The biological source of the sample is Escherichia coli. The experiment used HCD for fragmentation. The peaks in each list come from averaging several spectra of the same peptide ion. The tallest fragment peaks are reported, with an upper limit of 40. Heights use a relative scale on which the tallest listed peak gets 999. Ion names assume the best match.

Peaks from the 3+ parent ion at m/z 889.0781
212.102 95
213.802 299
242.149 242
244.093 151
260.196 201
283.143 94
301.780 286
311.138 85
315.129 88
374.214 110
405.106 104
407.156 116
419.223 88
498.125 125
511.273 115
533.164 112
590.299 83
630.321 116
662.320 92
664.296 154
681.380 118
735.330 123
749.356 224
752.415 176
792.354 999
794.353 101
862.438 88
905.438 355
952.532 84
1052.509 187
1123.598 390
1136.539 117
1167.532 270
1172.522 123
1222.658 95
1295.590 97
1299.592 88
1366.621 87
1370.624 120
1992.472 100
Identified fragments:
260.196,y2+ +IK
664.296,y5+ +C[Carbamidomethyl]ED
735.330,y6+ +A
792.354,y7+ +G
905.438,y8+ +I
1052.509,y9+ +F
1167.532,y10+ +D
1295.590,y11+ +Q
1366.621,y12+ +A
242.149,b3+ +AVA
1136.539,b11+
1299.592,b12+ +Y
1370.624,b13+ +A
244.093,int QD
315.129,int AQD
405.106,int C[Carbamidomethyl]ED
Putative IDs:
- AVATGIEEHNNYAQDFIGAC[Carbamidomethyl]EDIK | fairly confident, 90%
Mods: carbamidomethylation on C20 | Chemical formula: C114H173N31O41S | Calculated mass: 2664.2126 Da | Bond coverage: 11 of 23